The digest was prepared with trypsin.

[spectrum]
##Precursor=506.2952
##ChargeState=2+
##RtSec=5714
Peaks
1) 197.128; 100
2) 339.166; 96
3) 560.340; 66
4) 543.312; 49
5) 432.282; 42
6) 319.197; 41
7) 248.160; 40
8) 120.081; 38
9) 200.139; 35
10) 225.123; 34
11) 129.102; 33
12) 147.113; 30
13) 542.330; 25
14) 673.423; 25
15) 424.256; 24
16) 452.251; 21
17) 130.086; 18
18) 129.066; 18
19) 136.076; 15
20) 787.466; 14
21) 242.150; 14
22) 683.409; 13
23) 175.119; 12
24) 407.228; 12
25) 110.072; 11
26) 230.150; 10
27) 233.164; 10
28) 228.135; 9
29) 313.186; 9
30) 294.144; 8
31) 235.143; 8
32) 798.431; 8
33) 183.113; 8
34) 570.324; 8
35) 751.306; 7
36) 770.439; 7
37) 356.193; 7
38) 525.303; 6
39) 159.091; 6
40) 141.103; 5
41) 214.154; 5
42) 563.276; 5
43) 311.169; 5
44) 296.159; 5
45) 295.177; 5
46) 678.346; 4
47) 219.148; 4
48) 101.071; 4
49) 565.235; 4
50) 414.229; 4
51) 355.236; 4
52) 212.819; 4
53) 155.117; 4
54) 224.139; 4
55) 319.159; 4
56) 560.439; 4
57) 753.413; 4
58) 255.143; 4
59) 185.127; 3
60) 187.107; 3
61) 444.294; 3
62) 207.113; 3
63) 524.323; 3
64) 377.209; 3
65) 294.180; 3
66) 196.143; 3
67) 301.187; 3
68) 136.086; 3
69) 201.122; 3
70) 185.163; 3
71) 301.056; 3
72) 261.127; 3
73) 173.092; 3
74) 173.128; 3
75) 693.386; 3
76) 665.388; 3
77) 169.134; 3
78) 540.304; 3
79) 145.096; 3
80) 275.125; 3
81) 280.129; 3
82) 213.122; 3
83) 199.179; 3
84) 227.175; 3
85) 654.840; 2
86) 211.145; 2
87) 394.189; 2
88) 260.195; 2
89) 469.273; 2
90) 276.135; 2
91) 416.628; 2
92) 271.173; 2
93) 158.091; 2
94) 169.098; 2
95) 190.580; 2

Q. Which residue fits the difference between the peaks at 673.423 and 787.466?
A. Peak-to-peak difference 114.043; matches asparagine (N), residue mass 114.043.

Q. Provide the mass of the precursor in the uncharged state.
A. Multiplying (m/z − 1.00728) by 2 gives a neutral mass of 1010.576 Da.

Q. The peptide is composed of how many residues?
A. It contains 9 residues.

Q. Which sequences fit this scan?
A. [Gln->pyro-Glu]-QINIQLATK (secure)

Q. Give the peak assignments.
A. 147.113 [y1 +K], 248.160 [y2 +T], 319.197 [y3 +A], 432.282 [y4 +L], 560.340 [y5 +Q], 673.423 [y6 +I], 787.466 [y7 +N], 225.123 [b2 +[Gln->pyro-Glu]-QI], 339.166 [b3 +N], 452.251 [b4 +I], 693.386 [b6 +QL], 129.102 [y1-H2O], 130.086 [y1-NH3], 230.150 [y2-H2O], 301.187 [y3-H2O], 542.330 [y5-H2O], 543.312 [y5-NH3], 770.439 [y7-NH3], 207.113 [b2-H2O], 563.276 [b5-NH3], 197.128 [a2], 311.169 [a3], 424.256 [a4], 145.096 [int(AT-CO)], 173.092 [int(AT)], 185.127 [int(LA)], 200.139 [int(IN-CO)], 214.154 [int(IQ-CO)], 228.135 [int(IN)], 242.150 [int(IQ)], 313.186 [int(QLA)], 355.236 [int(IQL)], 356.193 [int(NIQ)], 469.273 [int(INIQ)], 101.071 [imm. Q]

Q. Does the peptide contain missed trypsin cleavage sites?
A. No site was missed.